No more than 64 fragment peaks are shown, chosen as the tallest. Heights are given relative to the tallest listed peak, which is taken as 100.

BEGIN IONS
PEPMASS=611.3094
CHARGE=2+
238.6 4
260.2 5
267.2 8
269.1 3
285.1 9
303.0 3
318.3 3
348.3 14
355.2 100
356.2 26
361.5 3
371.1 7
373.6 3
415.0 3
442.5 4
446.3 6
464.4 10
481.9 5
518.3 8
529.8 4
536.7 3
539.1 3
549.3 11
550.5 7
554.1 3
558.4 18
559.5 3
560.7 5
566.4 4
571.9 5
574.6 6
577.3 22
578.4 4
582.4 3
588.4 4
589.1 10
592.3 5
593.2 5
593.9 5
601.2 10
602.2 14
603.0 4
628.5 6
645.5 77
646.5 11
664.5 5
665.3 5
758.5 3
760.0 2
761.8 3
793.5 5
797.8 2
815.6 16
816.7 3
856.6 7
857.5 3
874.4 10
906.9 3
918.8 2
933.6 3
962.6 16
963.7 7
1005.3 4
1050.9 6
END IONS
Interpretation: (+57.02)-SDFGISPISNK (high)
PTMs: carbamidomethylation on the N-terminus; Monoisotopic mass: 1220.6037 Da; Precursor mass error: +0.4 ppm; Intensity explained: 47%; Stretches of unproven order: S1-D2, P7-I8, S9-K11
Fragment assignments:
y6: 645.5
b5: 577.3
y5: 558.4
y8: 815.6
y9: 962.6
y3: 348.3
p-H2O^2: 602.2
a5: 549.3
y6 iso1: 646.5
b8: 874.4
b4: 464.4
y9 iso1: 963.7
b8-H2O: 856.6
b4-H2O: 446.3
y6-NH3: 628.5
b2: 260.2
y9^2: 481.9
b6: 664.5
b5 iso1: 578.4
y5 iso1: 559.5
y7: 758.5
b8-H2O iso1: 857.5
y8 iso1: 816.7

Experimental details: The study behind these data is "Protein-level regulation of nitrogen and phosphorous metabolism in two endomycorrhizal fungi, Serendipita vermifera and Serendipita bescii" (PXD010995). The sample was obtained from Serendipita vermifera MAFF 305830. Sample details: method: 2D LC-MS/MS, LTQ Orbitrap. Protein digestion was performed with trypsin. Fragment masses are of low resolution, good to about 0.5 m/z.